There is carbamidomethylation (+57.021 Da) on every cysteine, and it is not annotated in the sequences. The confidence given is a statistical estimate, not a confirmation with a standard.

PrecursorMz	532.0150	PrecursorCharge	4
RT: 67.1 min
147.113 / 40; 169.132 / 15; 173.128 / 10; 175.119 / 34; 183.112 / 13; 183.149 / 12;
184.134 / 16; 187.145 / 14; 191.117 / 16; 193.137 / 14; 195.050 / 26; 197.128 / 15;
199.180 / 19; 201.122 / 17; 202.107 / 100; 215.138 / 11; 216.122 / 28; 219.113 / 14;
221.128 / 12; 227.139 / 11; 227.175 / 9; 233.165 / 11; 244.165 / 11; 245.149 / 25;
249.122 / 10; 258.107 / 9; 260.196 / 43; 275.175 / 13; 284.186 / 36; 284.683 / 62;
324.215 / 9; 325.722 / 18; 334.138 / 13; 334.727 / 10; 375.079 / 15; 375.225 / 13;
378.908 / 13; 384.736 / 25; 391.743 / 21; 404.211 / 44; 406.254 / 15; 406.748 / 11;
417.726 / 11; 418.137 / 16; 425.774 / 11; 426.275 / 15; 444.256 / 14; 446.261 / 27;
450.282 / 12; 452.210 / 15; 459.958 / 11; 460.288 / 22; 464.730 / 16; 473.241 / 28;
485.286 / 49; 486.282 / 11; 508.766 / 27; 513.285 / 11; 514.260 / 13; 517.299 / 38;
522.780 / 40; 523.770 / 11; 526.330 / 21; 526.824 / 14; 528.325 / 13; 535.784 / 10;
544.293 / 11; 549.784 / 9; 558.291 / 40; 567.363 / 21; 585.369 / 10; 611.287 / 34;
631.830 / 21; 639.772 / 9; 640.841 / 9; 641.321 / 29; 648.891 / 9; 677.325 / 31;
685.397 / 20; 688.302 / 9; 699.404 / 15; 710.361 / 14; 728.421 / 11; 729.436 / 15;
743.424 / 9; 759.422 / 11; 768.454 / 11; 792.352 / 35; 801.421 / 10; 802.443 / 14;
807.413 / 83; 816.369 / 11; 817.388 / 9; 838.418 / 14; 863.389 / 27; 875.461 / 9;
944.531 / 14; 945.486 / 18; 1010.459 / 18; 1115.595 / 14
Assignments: 147.113 y1, 258.107 int. AAD, 260.196 y2, 334.138 int. FAD, 375.225 y3, 418.137 int. ADCA, 446.261 y4, 464.730 b8-NH3^2, 473.241 b8^2, 514.260 b9-NH3^2, 517.299 y5, 522.780 b9^2, 549.784 b10-NH3^2, 558.291 b10^2, 631.830 b11^2, 677.325 y6, 792.352 y7, 863.389 y8, 945.486 b8, 1010.459 y9, 1115.595 b10
Putative IDs: {"DKHPPELQVAFADCAADIK": 0.99}
Modified residues: only the fixed ones; Chemical formula: C93H145N25O30S; Monoisotopic mass: 2124.0310 Da; Share of listed intensity explained: 26%; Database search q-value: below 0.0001; Protein's organism: Mus musculus

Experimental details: Sample origin: Mus musculus. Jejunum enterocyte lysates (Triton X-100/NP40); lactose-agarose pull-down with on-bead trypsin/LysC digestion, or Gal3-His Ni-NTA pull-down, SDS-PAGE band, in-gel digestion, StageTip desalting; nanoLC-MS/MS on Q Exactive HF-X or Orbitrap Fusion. Sample conditions: strain: C57BL/6; material: jejunum enterocytes. Proteolysis was carried out with trypsin. The data were collected using HCD fragmentation.